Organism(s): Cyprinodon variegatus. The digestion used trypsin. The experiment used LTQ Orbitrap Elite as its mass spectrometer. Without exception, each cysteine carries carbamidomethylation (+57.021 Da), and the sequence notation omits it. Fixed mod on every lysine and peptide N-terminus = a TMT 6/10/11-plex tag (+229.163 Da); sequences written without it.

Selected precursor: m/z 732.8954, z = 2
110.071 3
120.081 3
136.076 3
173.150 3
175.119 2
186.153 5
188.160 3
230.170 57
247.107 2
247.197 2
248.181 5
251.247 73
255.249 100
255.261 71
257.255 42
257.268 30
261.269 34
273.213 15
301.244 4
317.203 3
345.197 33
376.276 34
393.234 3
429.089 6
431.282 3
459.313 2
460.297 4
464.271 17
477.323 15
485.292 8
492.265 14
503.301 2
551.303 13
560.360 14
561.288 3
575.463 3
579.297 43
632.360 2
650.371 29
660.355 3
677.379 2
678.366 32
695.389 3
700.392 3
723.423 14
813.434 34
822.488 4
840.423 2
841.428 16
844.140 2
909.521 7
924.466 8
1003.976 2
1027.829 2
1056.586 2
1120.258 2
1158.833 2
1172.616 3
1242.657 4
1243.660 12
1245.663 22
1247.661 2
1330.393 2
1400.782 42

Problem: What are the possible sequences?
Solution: DFSVYM[+15.9949]TK [near certain]

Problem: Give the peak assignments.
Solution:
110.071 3 ?
120.081 3 F immonium
136.076 3 Y immonium
173.150 3 ?
175.119 2 ?
186.153 5 ?
188.160 3 ?
230.170 57 tag ion
247.107 2 ?
247.197 2 ?
248.181 5 ?
251.247 73 ?
255.249 100 ?
255.261 71 ?
257.255 42 ?
257.268 30 ?
261.269 34 ?
273.213 15 ?
301.244 4 ?
317.203 3 a1
345.197 33 b1
376.276 34 y1
393.234 3 ?
429.089 6 ?
431.282 3 ?
459.313 2 y2-H2O
460.297 4 y2-NH3
464.271 17 a2
477.323 15 y2
485.292 8 ?
492.265 14 b2
503.301 2 ?
551.303 13 a3
560.360 14 y3-CH4SO
561.288 3 b3-H2O
575.463 3 ?
579.297 43 b3
632.360 2 ?
650.371 29 a4
660.355 3 b4-H2O
677.379 2 ?
678.366 32 b4
695.389 3 ?
700.392 3 ?
723.423 14 y4-CH4SO
813.434 34 a5
822.488 4 y5-CH4SO
840.423 2 ?
841.428 16 b5
844.140 2 ?
909.521 7 y6-CH4SO
924.466 8 b6-CH4SO
1003.976 2 ?
1027.829 2 ?
1056.586 2 y7-CH4SO
1120.258 2 ?
1158.833 2 ?
1172.616 3 ?
1242.657 4 ?
1243.660 12 ?
1245.663 22 ?
1247.661 2 ?
1330.393 2 ?
1400.782 42 ?

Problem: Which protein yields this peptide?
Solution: Aspartate aminotransferase (A0A3Q2FD41), residues 395 to 402.

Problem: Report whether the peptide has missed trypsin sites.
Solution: Missed cleavages: none.

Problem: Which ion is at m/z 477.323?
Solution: m/z 477.323, ion y2, the last 2 residues (TK), charge 1+.

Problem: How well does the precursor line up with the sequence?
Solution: The error is +1.8 ppm relative to the theoretical m/z of 732.8941.